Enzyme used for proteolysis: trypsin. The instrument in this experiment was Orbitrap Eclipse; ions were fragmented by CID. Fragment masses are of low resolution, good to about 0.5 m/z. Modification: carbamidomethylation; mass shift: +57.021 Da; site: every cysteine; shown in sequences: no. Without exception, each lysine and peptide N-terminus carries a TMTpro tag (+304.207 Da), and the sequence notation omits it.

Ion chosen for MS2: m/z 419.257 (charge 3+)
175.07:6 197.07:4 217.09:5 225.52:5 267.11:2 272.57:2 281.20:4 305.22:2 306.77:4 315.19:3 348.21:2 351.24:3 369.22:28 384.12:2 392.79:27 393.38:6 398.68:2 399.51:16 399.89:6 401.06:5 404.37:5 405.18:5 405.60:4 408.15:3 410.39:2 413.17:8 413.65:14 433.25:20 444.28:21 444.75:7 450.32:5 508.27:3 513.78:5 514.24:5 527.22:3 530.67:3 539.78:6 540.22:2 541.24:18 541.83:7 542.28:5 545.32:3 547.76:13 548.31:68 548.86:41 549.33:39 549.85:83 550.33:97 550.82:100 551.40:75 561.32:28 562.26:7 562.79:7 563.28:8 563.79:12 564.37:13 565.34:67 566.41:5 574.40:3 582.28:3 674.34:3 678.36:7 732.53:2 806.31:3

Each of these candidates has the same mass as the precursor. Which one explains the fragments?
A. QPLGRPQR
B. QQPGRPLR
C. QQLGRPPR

C - QQLGRPPR.

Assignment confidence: 99%
Annotated peaks: y3 369.22 | b2 561.32 | b5^2+ 444.28 | b1 433.25 | b7^2+ 541.24 | prec-H2O^3+ 413.65 | b2 isotope 562.26 | y1 175.07 | b3 674.34 | y5 582.28